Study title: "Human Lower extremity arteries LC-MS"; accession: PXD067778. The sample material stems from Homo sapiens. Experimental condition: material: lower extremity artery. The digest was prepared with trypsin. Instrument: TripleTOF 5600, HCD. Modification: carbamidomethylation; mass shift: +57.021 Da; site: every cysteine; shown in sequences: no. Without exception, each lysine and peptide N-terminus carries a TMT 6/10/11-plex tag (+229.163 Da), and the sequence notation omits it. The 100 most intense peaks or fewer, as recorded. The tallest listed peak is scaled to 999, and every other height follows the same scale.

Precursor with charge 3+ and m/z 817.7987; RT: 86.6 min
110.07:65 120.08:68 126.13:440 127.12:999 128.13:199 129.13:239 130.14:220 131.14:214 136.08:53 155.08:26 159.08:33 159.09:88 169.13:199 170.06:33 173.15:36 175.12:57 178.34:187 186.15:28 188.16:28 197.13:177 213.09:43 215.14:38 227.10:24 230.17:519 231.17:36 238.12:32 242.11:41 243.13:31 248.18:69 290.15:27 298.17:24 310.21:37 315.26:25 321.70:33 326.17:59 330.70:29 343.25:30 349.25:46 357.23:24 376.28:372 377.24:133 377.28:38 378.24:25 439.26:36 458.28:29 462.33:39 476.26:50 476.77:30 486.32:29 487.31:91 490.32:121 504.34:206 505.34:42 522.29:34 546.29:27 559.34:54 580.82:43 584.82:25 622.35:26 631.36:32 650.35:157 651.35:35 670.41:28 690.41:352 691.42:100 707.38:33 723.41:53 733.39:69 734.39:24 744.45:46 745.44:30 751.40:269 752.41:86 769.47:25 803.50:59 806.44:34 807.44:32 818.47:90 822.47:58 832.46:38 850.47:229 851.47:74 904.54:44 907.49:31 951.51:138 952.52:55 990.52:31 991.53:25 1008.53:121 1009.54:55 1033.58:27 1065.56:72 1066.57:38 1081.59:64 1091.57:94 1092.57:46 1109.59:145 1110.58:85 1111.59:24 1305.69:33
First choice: FICTVTGTPVIETIWQK
Estimated confidence: 99%
Mods: only the fixed ones
Molecular formula: C108[13C]8H185N23[15N]2O30S
Calculated mass: 2450.3649 Da
Bonds covered: 15 of 16
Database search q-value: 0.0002
Protein match: Titin (TTN, Q8WZ42)
Protein's organism: Homo sapiens
Residues the ladder does not order: P9-V10
Peaks accounted for:
m/z 127.12: reporter
m/z 230.17: tag ion
m/z 126.13: reporter
m/z 376.28: y1
m/z 690.41: y3
m/z 751.40: b4
m/z 129.13: reporter
m/z 850.47: b5
m/z 130.14: reporter
m/z 131.14: reporter
m/z 504.34: y2
m/z 128.13: reporter
m/z 169.13: int(PV-CO)
m/z 197.13: int(PV)
m/z 650.35: b3
m/z 1109.59: b8
m/z 951.51: b6
m/z 377.24: b1
m/z 490.32: b2
m/z 1008.53: b7
m/z 691.42: y3+i
m/z 1091.57: b8-H2O
m/z 487.31: y2-NH3
m/z 159.09: imm. W
m/z 752.41: b4+i
m/z 1110.58: b8+i
m/z 851.47: b5+i
m/z 733.39: b4-H2O
m/z 120.08: imm. F
m/z 1081.59: a8
m/z 803.50: y4
m/z 822.47: a5
m/z 1009.54: b7+i
m/z 952.52: b6+i
m/z 723.41: a4
m/z 349.25: a1
m/z 904.54: y5
m/z 505.34: y2+i
m/z 462.33: a2
m/z 215.14: int(TI)
m/z 377.28: y1+i
m/z 832.46: b5-H2O
m/z 310.21: int(PVI)
m/z 231.17: tag ion+i
m/z 439.26: int(PVIE)
m/z 651.35: b3+i
m/z 159.08: int(TG)
m/z 1305.69: b10
m/z 990.52: b7-H2O
m/z 243.13: int(IE)
m/z 486.32: y2-H2O
m/z 1033.58: y6
m/z 378.24: b1+i
m/z 991.53: b7-H2O+i
m/z 734.39: b4-H2O+i
m/z 298.17: int(TPV)
m/z 1111.59: b8+2i